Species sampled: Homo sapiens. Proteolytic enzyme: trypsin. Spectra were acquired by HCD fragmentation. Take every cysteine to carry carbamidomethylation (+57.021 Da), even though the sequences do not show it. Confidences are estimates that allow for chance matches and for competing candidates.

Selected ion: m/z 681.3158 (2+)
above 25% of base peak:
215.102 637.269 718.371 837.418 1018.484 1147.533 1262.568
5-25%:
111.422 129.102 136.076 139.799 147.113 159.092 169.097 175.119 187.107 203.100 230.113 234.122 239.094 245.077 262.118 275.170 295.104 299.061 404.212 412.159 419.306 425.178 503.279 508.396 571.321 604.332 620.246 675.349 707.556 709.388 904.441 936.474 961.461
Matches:
#1 VDEGGWNTVQ(+0.98)GAK (prob. 99%)
PTMs: deamidation on Q10
Theoretical neutral mass: 1360.6259 Da
Explained intensity: 50%
Cleavages seen: 11 of 12
Species: Homo sapiens
Fragment ions: {"129.102": "y1-H2O", "147.113": "y1", "159.092": "imm(W)", "187.107": "a2", "215.102": "b2", "245.077": "DE internal", "275.170": "y3", "404.212": "y4", "503.279": "y5", "604.332": "y6", "718.371": "y7", "904.441": "y8", "961.461": "y9", "1018.484": "y10", "1147.533": "y11", "1262.568": "y12"}